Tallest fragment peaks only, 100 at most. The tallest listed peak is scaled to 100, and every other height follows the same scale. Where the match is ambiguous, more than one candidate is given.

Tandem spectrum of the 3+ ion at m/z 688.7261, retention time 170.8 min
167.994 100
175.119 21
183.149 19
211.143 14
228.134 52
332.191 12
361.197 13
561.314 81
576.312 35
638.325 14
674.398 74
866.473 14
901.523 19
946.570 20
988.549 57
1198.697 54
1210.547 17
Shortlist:
1. GGILGGGSGPLPLSNLLSIWR (confidence 0.90)
Monoisotopic mass: 2063.1528 Da
Precursor error: +1.8 ppm
Bonds covered: 8 of 20
From protein: Ankyrin repeat and sterile alpha motif domain-containing protein 1B (Anks1b, Q8BIZ1)
Protein positions: 28-48
Organism: Mus musculus
Observed mass: 2063.156 Da
Interpreted peaks: 175.119 (y1+), 183.149 (internal PL-CO), 211.143 (internal PL), 228.134 (b3+), 361.197 (y2+), 561.314 (y4+), 638.325 (b9-H2O+), 674.398 (y5+), 866.473 (b11+), 901.523 (y7+), 988.549 (y8+), 1198.697 (y10+)

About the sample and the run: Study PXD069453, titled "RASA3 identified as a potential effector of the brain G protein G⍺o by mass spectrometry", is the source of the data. In terms of species, the sample is from Mus musculus. Sample conditions: material: whole brain lysate immunoprecipitate; treatment: control IgG IP; extract: gel plug in-gel tryptic digest. Proteins were digested with trypsin. Data acquired on Q Exactive Plus.